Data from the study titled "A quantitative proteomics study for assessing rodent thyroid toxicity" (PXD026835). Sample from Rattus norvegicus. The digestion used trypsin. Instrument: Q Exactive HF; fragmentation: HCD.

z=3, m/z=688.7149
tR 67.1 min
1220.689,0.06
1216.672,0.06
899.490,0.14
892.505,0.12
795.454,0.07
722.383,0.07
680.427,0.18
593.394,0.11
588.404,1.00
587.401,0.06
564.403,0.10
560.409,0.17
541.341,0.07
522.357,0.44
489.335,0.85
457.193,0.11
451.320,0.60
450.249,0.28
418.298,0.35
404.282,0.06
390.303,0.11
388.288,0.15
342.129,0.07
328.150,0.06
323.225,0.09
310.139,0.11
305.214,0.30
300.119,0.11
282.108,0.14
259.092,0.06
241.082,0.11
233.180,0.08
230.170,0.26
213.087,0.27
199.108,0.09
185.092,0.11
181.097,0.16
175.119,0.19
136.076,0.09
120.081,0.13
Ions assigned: 451.32 y1 | 564.40 y2 | 899.49 b5 | 450.25 b5^2 | 541.34 b2-NH3 | 305.21 cleaved tag
Interpretation: (tmtpro)-PRPEDIVNC(cam)DLK(tmtpro)
Confidence: toss-up